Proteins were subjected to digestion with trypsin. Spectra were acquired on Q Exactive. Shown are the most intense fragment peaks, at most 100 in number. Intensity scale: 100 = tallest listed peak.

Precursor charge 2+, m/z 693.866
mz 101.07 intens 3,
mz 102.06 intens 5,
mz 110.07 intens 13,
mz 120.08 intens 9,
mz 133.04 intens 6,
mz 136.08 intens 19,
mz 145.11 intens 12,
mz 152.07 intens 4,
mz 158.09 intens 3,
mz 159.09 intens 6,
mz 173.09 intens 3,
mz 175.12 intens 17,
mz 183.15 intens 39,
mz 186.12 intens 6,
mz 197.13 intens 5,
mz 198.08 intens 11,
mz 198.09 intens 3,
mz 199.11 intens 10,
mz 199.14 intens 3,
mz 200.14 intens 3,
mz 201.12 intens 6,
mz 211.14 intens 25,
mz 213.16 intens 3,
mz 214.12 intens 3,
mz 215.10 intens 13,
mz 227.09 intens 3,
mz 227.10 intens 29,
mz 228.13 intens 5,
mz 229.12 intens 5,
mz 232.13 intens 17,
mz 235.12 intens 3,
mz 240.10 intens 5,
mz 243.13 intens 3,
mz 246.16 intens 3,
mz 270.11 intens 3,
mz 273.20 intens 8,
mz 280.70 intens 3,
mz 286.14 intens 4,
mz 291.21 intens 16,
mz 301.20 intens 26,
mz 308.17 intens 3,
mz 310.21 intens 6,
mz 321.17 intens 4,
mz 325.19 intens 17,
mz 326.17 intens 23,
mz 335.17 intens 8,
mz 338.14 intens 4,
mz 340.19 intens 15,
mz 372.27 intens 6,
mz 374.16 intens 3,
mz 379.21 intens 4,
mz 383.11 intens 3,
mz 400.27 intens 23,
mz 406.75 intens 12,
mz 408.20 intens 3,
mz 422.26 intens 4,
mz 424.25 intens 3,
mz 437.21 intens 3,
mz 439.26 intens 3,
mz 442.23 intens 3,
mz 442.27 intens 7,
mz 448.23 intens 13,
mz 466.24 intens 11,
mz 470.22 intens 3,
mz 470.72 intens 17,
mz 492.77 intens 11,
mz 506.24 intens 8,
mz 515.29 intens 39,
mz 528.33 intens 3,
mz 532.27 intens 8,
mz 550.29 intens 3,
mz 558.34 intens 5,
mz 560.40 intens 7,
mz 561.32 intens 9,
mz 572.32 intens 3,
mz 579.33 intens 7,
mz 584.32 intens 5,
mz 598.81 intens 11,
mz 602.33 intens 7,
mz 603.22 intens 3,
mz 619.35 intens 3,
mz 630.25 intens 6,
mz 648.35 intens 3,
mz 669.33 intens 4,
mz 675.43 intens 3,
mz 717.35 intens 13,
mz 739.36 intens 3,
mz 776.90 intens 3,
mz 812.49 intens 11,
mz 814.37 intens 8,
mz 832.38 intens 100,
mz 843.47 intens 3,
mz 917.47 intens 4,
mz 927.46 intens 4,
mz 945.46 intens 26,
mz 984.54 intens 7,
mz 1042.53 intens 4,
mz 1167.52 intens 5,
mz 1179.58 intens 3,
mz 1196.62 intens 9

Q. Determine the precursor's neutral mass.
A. The expression (m/z − 1.00728) × 2 evaluates to 1385.717 Da.

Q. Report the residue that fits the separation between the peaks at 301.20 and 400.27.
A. Observed 99.07, residue mass 99.07, matched to valine (V).

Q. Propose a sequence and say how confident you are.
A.
1) [iTRAQ4plex]-GVVDSDDLPLNV | 0.99

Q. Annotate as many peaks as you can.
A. tag ion at 145.11, y2-H2O at 214.12, y2-NH3 at 215.10, y2 at 232.13, a2 at 273.20, b2 at 301.20, internal-PLN at 325.19, internal-DLP at 326.17, a3 at 372.27, b3 at 400.27, internal-DLPL at 439.26, y4 at 442.27, b4 at 515.29, b5-H2O at 584.32, b5 at 602.33, b6 at 717.35, b7-H2O at 814.37, b7 at 832.38, a8 at 917.47, b8-H2O at 927.46, b8 at 945.46, b9 at 1042.53

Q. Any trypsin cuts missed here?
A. No, none.

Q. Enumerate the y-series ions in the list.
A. y2 and y4.